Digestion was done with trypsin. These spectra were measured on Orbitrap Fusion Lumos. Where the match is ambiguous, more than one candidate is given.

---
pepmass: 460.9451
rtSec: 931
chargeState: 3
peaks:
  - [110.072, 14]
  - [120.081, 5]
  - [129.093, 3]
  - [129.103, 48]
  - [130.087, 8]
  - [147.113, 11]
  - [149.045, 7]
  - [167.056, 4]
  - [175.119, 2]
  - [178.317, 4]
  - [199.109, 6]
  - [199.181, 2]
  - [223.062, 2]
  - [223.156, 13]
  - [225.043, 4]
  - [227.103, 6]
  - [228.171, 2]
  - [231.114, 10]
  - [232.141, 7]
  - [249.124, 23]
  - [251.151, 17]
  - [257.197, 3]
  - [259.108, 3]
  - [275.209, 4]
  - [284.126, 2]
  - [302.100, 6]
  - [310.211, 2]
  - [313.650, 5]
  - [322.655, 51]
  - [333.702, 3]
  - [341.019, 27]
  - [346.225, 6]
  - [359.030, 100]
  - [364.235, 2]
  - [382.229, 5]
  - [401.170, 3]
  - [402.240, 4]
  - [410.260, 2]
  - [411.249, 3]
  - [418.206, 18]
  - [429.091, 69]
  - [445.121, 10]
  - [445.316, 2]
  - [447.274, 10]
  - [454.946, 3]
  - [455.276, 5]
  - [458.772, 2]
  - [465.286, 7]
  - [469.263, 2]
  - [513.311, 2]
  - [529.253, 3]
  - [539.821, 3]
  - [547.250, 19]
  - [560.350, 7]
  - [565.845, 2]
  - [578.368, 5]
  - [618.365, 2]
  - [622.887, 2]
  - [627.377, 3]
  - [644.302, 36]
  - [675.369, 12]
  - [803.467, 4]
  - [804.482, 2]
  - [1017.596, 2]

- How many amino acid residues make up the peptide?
  12 residues in total.

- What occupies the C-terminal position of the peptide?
  Lysine, i.e. K.

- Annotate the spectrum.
  129.10 y1-H2O+ | 251.15 b2+ | 110.07 Imm-H | 675.37 y6+ | 147.11 y1+ | 447.27 b4-H2O+ | 130.09 y1-NH3+ | 465.29 b4+ | 346.23 b3-H2O+ | 302.10 int DDA | 578.37 b5+ | 455.28 p-NH3+++ | 803.47 y7+ | 275.21 y2+ | 402.24 y7++ | 401.17 int DDAV | 257.20 y2-H2O+ | 454.95 p-H2O+++ | 411.25 b7++ | 364.24 b3+ | 1017.60 y9+ | 445.32 y4+ | 565.85 y10++

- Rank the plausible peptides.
  #1 HLLTLKDDAVKK 0.99

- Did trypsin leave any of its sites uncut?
  2 found, after K6 and K11.